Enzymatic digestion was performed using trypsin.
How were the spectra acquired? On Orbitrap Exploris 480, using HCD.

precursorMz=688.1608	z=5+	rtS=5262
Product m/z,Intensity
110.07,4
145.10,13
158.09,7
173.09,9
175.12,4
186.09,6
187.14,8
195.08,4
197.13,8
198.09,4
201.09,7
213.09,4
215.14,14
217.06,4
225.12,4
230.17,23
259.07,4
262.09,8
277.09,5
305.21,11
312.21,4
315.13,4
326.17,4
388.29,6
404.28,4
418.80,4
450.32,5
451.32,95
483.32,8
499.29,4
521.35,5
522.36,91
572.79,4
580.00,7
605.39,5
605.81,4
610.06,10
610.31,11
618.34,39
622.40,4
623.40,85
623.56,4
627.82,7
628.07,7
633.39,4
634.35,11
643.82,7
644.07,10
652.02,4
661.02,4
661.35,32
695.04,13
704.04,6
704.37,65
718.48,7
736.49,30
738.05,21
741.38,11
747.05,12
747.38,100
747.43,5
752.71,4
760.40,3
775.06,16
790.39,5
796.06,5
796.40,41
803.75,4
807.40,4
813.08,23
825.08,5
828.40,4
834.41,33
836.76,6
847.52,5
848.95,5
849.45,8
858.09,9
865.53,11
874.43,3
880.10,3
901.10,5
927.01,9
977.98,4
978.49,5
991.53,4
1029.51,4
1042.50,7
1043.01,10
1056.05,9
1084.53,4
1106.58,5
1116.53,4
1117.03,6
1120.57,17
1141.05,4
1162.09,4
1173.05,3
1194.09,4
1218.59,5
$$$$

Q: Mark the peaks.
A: 451.32 y1 +K[+304.2071], 522.36 y2 +A, 623.40 y3 +T, 312.21 y3^2+, 736.49 y4 +L, 865.53 y5 +E, 404.28 b1 +[+304.2071]-V, 418.80 b2^2+ +K[+304.2071], 483.32 b3^2+ +E, 499.29 b7^3+, 580.00 b9^3+ +LE, 927.01 b10^2+ +D, 618.34 b10^3+, 991.53 b11^2+ +E, 661.35 b11^3+, 1056.05 b12^2+ +E, 704.37 b12^3+, 1120.57 b13^2+ +E, 747.38 b13^3+, 1194.09 b14^2+ +M[+15.9949], 796.40 b14^3+, 834.41 b15^3+ +N, 858.09 b16^3+ +A, 901.10 b17^3+ +E, 605.39 y3-H2O, 718.48 y4-H2O, 847.52 y5-H2O, 145.10 int TA-CO, 158.09 int NA-CO, 173.09 int TA, 186.09 int NA, 187.14 int LT-CO, 197.13 int LT-H2O, 201.09 int AE, 215.14 int LT, 259.07 int EM[+15.9949]-H2O, 262.09 int M[+15.9949]N, 277.09 int EM[+15.9949], 315.13 int NAE, 305.21 cleaved tag

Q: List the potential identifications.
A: [+304.2071]-VK[+304.2071]EMNERLEDEEEM[+15.9949]NAELTAK[+304.2071]
Match confidence: confident, 99%

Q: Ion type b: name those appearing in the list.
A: b1, b2, b3, b7, b9, b10, b11, b12, b13, b14, b15, b16 and b17.